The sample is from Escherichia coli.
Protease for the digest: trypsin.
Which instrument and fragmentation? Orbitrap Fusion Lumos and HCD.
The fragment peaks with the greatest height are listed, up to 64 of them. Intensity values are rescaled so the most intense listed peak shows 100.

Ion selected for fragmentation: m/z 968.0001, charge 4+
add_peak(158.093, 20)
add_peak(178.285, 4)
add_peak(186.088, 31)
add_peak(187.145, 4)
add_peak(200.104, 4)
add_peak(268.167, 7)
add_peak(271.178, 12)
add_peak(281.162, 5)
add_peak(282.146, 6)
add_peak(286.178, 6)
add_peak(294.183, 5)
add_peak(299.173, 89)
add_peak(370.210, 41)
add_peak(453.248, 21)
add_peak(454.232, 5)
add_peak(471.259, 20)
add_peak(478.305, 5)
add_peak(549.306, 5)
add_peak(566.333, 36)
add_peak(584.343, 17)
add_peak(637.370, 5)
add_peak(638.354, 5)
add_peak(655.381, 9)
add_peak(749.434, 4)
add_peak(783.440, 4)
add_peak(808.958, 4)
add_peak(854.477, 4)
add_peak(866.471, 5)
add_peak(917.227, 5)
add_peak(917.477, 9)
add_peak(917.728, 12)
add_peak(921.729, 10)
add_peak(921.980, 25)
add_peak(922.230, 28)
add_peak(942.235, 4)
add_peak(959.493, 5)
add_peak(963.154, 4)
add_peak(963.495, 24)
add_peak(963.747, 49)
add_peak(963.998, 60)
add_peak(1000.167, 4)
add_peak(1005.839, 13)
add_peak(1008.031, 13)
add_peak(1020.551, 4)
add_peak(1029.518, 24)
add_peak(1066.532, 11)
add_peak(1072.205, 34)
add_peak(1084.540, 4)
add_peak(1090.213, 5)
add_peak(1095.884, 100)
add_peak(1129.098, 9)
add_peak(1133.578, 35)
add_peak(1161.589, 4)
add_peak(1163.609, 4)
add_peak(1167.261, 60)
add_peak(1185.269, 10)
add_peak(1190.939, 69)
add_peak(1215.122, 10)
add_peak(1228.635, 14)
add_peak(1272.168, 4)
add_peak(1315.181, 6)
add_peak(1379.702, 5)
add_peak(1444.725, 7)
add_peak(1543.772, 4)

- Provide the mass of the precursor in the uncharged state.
  (m/z − 1.00728) × 4 = 3867.971 Da.

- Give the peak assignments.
  a2 at 158.093 | b2 at 186.088 | AQ internal at 200.104 | LAT-H2O internal at 268.167 | a3 at 271.178 | b3-H2O at 281.162 | b3-NH3 at 282.146 | LAT internal at 286.178 | y2 at 294.183 | b3 at 299.173 | b4 at 370.210 | b5-H2O at 453.248 | b5-NH3 at 454.232 | b5 at 471.259 | y4 at 478.305 | b6-H2O at 566.333 | b6 at 584.343 | b7-H2O at 637.370 | b7-NH3 at 638.354 | b7 at 655.381 | y6 at 749.434 | b8 at 783.440 | y14++ at 808.958 | b9 at 854.477 | y15++ at 866.471 | y34++++ at 921.729 | y34++++ 13C at 921.980 | y34++++ 13C2 at 922.230 | y26+++ at 963.154 | p-H2O++++ at 963.495 | p-NH3++++ at 963.747 | p-NH3++++ 13C at 963.998 | y27+++ at 1005.839 | y18++ at 1008.031 | y9 at 1020.551 | y28+++ at 1029.518 | y29+++ at 1072.205 | y30+++ at 1095.884 | y20++ at 1129.098 | y31+++ at 1133.578 | y10 at 1163.609 | y32+++ at 1167.261 | y33+++ at 1190.939 | y22++ at 1215.122 | y34+++ at 1228.635 | y24++ at 1315.181 | y25++ at 1379.702 | b28-H2O++ at 1444.725 | y28++ at 1543.772

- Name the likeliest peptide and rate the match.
  1. NALATIAQAQEESLGDNKPADDLLNLE[+14.0157]GVDRDLAFK (prob. 0.90)